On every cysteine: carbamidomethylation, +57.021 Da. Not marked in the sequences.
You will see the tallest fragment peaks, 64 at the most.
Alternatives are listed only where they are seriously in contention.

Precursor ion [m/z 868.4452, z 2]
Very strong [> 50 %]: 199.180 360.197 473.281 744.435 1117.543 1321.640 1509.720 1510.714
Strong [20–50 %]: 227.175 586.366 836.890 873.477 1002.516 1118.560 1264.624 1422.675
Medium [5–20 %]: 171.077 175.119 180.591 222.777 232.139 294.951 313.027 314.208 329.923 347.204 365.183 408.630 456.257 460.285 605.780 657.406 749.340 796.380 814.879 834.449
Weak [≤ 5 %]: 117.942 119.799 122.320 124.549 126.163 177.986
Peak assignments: 175.119 -> y1 | 199.180 -> a2 | 227.175 -> b2 | 232.139 -> y2 | 314.208 -> b3 | 360.197 -> y4 | 456.257 -> y5-NH3 | 473.281 -> y5 | 586.366 -> y6 | 657.406 -> y7 | 744.435 -> y8 | 873.477 -> y9 | 1002.516 -> y10 | 1117.543 -> y11 | 1264.624 -> y12 | 1321.640 -> y13 | 1422.675 -> y14 | 1509.720 -> y15 | 1510.714 -> y15 13C
Likeliest peptide: IISTGFDEESAILGAGR
Estimated confidence: 0.99
Chemical formula: C75H122N20O27; Monoisotopic mass: 1734.8788 Da; Precursor mass error: -1.7 ppm; From protein: E3 ubiquitin-protein ligase MYCBP2 (MYCBP2, O75592); Protein positions: 522-538; Organism: Homo sapiens; Order taken from the database: G14-A15

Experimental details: Organism: Homo sapiens. Precursors were fragmented using HCD.